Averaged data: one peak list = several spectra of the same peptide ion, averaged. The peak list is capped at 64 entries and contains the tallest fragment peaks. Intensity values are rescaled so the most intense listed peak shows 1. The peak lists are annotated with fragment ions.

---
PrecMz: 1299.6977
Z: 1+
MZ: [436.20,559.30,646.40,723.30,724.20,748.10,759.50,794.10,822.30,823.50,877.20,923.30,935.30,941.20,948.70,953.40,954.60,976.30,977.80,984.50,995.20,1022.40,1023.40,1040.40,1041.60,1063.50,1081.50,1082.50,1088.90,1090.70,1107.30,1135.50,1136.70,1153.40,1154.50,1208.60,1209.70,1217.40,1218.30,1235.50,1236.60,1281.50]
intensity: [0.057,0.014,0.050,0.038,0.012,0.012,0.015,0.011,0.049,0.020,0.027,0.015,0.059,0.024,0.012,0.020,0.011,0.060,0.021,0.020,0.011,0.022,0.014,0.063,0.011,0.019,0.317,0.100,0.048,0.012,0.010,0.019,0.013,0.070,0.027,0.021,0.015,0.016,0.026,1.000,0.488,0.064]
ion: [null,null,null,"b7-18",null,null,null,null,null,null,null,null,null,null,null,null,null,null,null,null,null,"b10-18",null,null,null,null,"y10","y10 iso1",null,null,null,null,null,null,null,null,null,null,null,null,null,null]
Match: M(ox)APPQISAEVLK (0.99)
Modified residues: oxidation on M1
Calculated mass: 1298.6904 Da
Intensity explained: 16%
Protein's organism: Escherichia coli
Order taken from the database: M1-A2, P3-K12

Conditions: Organism(s): Escherichia coli. The spectra were recorded with CID fragmentation. Expect fragment mass errors of up to 0.5 m/z.